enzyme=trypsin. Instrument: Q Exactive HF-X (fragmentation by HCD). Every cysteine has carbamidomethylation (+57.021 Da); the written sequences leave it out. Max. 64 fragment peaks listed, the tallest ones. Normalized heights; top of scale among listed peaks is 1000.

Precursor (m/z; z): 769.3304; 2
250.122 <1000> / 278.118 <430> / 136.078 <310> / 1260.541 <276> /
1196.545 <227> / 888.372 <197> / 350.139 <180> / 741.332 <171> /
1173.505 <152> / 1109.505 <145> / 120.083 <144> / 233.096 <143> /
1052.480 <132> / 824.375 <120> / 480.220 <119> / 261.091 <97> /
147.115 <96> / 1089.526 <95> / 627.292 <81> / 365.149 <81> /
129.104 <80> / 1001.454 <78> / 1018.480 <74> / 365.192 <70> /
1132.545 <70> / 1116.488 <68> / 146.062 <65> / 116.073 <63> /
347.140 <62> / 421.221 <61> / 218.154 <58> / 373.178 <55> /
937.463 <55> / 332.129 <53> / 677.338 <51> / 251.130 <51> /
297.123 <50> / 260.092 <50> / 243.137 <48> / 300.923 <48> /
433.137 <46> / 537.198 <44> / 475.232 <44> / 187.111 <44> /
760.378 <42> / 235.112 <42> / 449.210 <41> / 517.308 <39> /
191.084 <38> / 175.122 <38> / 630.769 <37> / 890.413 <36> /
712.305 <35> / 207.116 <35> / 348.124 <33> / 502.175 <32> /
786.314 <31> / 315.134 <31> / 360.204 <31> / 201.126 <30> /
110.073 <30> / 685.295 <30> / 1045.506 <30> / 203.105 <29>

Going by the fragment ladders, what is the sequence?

The precursor, m/z 769.3304 with charge state 2+, has neutral mass 1536.646 Da.

The y ions, taken from the C-terminus, build up from water plus a proton (19.018):
y1 147.115: +128.097 = K
y2 218.154: +71.039 = A
y3 365.192: +147.038 = M(+15.99)
y4 480.220: +115.028 = D
y5 627.292: +147.072 = F
y6 741.332: +114.040 = N
y7 888.372: +147.040 = M(+15.99)
y8 1001.454: +113.082 = L/I
y9 1116.488: +115.034 = D
y10 1173.505: +57.017 = G
y11 1260.541: +87.036 = S
Last y -> MH+ (whole peptide): 277.11 = tentatively N + Y, order unknown

Starting from a proton (1.007), the b series reads from the N-terminus:
b2 278.118: +277.111 = tentatively N + Y, order unknown
b3 365.149: +87.031 = S
b5 537.198: +172.049 = tentatively D + G, order unknown

Putting the steps together: [277.111]SGDLM[Oxidation]NFDM[Oxidation]AK. This is not a full sequence. L = Leu or Ile.

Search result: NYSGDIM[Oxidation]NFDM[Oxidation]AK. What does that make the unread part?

- NY: calculated 277.106, observed 277.111
Calculated mass 1536.622 Da; observed 1536.646 Da.

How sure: 99%
Ion assignments: 120.083 imm(F) | 129.104 y1-H2O | 136.078 imm(Y) | 147.115 y1 | 201.126 y2-NH3 | 218.154 y2 | 250.122 a2 | 260.092 internal-SGD | 261.091 b2-NH3 | 278.118 b2 | 347.140 b3-H2O | 348.124 b3-NH3 | 365.149 b3 | 365.192 y3 | 373.178 internal-SGDI | 480.220 y4 | 537.198 b5 | 627.292 y5 | 630.769 y11^2+ | 677.338 y6-CH4SO | 712.305 y12^2+ | 741.332 y6 | 824.375 y7-CH4SO | 888.372 y7 | 937.463 y8-CH4SO | 1001.454 y8 | 1052.480 y9-CH4SO | 1109.505 y10-CH4SO | 1116.488 y9 | 1173.505 y10 | 1196.545 y11-CH4SO | 1260.541 y11